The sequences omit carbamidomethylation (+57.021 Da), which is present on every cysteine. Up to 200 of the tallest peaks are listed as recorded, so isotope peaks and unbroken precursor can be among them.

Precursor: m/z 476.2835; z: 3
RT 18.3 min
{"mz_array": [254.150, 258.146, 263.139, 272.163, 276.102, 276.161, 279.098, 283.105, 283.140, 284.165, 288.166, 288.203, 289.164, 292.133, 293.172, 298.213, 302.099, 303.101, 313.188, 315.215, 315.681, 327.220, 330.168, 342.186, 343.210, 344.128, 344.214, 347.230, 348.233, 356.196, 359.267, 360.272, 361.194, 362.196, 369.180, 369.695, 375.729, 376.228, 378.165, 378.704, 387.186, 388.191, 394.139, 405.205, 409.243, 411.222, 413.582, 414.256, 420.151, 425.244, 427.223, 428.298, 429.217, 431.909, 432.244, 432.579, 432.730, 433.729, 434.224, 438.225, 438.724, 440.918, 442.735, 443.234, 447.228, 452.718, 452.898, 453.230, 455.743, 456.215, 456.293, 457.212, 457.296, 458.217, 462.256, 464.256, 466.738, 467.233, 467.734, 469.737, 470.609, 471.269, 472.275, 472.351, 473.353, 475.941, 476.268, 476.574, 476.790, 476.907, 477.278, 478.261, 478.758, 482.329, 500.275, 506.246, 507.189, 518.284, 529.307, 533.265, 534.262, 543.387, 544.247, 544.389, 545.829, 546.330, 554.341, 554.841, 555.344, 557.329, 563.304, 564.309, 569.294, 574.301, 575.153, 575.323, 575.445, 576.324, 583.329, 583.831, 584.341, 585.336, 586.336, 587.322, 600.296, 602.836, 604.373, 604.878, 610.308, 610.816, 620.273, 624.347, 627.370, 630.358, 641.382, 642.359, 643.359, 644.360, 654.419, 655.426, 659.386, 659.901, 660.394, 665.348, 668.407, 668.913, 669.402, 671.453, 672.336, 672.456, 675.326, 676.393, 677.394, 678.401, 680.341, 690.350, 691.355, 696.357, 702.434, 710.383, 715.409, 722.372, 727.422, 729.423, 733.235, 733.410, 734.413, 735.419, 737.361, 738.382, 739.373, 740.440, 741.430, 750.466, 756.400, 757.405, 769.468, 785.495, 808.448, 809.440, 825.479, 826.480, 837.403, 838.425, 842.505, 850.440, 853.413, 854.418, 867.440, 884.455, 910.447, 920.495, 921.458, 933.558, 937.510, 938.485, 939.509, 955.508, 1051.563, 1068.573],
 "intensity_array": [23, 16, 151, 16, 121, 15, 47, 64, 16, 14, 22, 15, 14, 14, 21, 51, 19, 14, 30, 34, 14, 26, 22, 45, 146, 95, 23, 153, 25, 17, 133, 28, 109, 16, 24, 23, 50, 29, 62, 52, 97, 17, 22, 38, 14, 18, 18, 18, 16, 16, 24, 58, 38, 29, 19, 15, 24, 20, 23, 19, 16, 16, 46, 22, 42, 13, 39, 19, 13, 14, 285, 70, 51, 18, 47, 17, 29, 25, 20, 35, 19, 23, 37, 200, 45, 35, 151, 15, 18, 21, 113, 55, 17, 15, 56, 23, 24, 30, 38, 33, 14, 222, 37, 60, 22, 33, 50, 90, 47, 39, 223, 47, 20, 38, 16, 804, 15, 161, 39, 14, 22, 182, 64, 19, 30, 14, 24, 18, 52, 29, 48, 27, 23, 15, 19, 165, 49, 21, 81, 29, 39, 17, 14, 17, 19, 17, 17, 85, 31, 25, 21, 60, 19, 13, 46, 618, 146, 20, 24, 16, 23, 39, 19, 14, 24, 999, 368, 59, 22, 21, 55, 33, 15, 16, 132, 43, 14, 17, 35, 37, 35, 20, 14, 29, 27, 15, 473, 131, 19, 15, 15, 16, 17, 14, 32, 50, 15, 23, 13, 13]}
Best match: SRVIEGNQALLVK, 0.99
Monoisotopic mass: 1425.8304 Da
Share of listed intensity explained: 25%
Bond coverage: 8 of 12
Source protein: Rhs element Vgr family protein (MXAN_4800, Q1D312)
Protein positions: 538-550
Order not shown by the fragments: S1-V3, L11-K13
Ion assignments: 359.267 y3; 472.351 y4; 543.387 y5; 671.453 y6; 785.495 y7; 842.505 y8; 343.210 b3; 456.293 b4; 585.336 b5; 293.172 b5++; 642.359 b6; 756.400 b7; 378.704 b7++; 884.455 b8; 442.735 b8++; 955.508 b9; 1068.573 b10; 654.419 y6-NH3; 825.479 y8-NH3; 284.165 b5-H2O++; 624.347 b6-H2O; 738.382 b7-H2O; 739.373 b7-NH3; 369.695 b7-H2O++; 867.440 b8-NH3; 434.224 b8-NH3++; 938.485 b9-NH3; 469.737 b9-NH3++; 1051.563 b10-NH3; 315.215 a3; 428.298 a4; 470.609 prec-NH3+++; 298.213 int ALL; 313.188 int QAL; 344.214 b3 isotope; 360.272 y3 isotope; 443.234 b8++ isotope; 457.296 b4 isotope; 473.353 y4 isotope; 544.389 y5 isotope; 586.336 b5 isotope; 643.359 b6 isotope; 644.360 b6 2nd isotope; 655.426 y6-NH3 isotope; 672.456 y6 isotope; 757.405 b7 isotope; 826.480 y8-NH3 isotope
Likely co-fragmented peptide: SMGITDISK (2+, m/z 476.24): 276.102 b3; 347.230 y3; 462.256 y4; 563.304 y5; 676.393 y6; 733.410 y7

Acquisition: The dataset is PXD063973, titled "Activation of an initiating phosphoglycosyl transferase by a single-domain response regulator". Sample species: Myxococcus xanthus DK 1622. Sample details: strain: DK1622 background; material: cells. Protease for the digest: trypsin. Fragmentation by HCD; spectra measured on Orbitrap Exploris 480.